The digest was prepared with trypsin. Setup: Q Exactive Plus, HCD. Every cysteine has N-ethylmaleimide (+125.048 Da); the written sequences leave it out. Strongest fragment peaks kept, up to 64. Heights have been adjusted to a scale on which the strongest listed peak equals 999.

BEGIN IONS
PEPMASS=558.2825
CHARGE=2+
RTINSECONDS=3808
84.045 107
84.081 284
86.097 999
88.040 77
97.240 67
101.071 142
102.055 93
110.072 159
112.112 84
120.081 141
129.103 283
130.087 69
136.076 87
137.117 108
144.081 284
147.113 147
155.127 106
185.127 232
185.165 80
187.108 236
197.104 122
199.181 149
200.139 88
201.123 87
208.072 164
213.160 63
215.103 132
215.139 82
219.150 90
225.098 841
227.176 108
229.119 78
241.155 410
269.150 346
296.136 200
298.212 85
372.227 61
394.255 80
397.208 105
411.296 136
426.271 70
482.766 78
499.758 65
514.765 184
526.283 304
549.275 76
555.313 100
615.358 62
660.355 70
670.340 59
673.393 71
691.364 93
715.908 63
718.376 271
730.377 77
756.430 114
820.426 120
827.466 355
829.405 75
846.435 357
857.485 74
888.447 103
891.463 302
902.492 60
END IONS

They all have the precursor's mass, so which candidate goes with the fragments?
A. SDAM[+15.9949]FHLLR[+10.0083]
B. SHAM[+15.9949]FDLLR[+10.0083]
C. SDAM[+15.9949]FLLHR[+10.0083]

B
Number of matched b and y ions: 4 for A, 9 for B and 2 for C.

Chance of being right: 99%
Peaks accounted for: [(86.097, "immonium L/I"), (225.098, "b2"), (827.466, "y7-64"), (526.283, "precursor-64^2"), (891.463, "y7"), (185.127, "y1"), (296.136, "b3"), (514.765, "y8^2"), (110.072, "immonium H"), (120.081, "immonium F"), (411.296, "y3"), (197.104, "a2"), (820.426, "y6"), (756.430, "y6-64"), (298.212, "y2"), (482.766, "y8-64^2"), (88.040, "immonium D"), (549.275, "precursor-18^2"), (673.393, "y5")]